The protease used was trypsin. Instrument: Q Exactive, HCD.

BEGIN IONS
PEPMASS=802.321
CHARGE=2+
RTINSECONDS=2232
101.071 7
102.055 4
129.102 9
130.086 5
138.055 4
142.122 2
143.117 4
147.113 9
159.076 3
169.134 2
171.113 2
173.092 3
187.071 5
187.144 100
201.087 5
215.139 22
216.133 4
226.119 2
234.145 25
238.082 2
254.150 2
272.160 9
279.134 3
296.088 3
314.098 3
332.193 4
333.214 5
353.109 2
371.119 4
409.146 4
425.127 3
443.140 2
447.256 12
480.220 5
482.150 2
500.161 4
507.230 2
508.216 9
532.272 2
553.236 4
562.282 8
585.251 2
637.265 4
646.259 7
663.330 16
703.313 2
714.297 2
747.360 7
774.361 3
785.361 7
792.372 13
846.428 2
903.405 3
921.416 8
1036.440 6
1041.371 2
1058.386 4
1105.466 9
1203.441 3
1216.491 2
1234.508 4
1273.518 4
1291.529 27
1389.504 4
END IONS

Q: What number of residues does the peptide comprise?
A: 14 residues long.

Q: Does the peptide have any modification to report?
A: Yes. Modification list: phosphorylation on S5.

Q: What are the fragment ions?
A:
m/z 102.055: immonium E
m/z 129.102: y1-H2O
m/z 130.086: y1-NH3
m/z 143.117: LG-CO internal
m/z 147.113: y1
m/z 159.076: GE-CO internal
m/z 171.113: LG internal
m/z 187.071: GE internal
m/z 187.144: a2
m/z 215.139: b2
m/z 216.133: y2-H2O
m/z 234.145: y2
m/z 254.150: b3-H2O
m/z 272.160: b3
m/z 333.214: y3
m/z 447.256: y4
m/z 553.236: y10-H3PO4++
m/z 562.282: y5
m/z 585.251: b6-H3PO4
m/z 663.330: y6
m/z 714.297: b7-H3PO4
m/z 774.361: y7-H2O
m/z 792.372: y7
m/z 903.405: y8-H2O
m/z 921.416: y8
m/z 1036.440: y9
m/z 1105.466: y10-H3PO4
m/z 1203.441: y10
m/z 1234.508: y11-H3PO4
m/z 1291.529: y12-H3PO4
m/z 1389.504: y12

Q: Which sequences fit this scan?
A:
  TLGES(ph)DEETDNVSK | secure

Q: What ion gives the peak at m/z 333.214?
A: The signal at m/z 333.214 corresponds to y3, namely the last 3 residues (VSK), charge 1+.